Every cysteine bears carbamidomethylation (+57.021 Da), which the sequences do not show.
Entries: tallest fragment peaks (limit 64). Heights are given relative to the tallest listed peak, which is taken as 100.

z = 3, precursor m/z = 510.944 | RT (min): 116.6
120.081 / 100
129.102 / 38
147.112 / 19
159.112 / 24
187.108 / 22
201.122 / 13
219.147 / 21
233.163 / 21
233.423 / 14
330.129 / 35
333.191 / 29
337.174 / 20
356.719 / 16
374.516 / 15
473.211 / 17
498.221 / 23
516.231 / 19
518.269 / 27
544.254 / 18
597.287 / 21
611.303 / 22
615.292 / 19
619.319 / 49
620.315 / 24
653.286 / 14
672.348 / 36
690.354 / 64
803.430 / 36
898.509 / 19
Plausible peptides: {"VSVEEALLATGQWK": "almost certain"}
Elemental formula: C69H111N17O22
Monoisotopic mass: 1529.8090 Da
Matched intensity: 62%
Backbone bonds with an ion: 9 of 13
From protein: Thrombospondin-1 (THBS1, P07996)
Taxon: Homo sapiens
Neutral mass: 1529.810 Da
Termini: one end was not made by the enzyme
Residues whose order the peaks leave open: V1-S2, V3-E5, G11-Q12
Explained peaks: 690.354: y6, 619.319: y5, 129.102: y1-H2O, 672.348: y6-H2O, 803.430: y7, 330.129: internal EEA, 333.191: y2, 518.269: y4, 159.112: a2, 187.108: b2, 597.287: b6-H2O, 337.174: y6-NH3++, 898.509: y8-H2O, 147.112: y1, 615.292: b6, 544.254: b5, 473.211: internal TGQW

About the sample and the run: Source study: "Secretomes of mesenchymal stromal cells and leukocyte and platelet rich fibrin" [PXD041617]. Sample species: Homo sapiens. Experimental condition: material: L-PRF conditioned medium; extract: conditioned medium, 3 kDa ultrafiltration. Proteins were digested with trypsin. Instrument: LTQ Orbitrap Elite (fragmentation by HCD).